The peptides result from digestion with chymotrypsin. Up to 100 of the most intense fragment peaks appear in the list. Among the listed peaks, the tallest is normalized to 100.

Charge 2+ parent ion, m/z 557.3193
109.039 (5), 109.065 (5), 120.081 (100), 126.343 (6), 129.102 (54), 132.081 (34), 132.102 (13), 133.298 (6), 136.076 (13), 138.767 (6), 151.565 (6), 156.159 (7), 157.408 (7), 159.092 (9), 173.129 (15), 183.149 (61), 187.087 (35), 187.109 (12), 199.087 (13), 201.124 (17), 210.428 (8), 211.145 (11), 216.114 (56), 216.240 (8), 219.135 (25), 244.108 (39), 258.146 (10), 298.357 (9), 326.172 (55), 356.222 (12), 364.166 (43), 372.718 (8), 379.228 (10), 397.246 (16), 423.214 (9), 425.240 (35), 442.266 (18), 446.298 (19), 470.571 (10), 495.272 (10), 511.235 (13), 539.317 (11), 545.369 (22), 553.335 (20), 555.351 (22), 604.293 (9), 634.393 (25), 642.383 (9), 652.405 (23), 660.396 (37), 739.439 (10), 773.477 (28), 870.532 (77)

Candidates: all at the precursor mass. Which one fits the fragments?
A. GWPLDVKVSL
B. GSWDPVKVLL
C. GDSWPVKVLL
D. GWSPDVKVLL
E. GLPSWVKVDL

The answer is A. b and y ions matched to peaks: 8 for A, 1 for B, 1 for C, 3 for D and 1 for E.

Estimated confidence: 0.99
Marked peaks: 132.10 y(1), 159.09 immonium W, 201.12 y(2)-H2O, 216.11 a(2), 219.14 y(2), 244.11 b(2), 326.17 int PLD, 425.24 int PLDV, 442.27 int DVKV, 446.30 y(4), 545.37 y(5), 553.34 int PLDVK, 642.38 y(6)-H2O, 652.41 int PLDVKV, 660.40 y(6), 773.48 y(7), 870.53 y(8)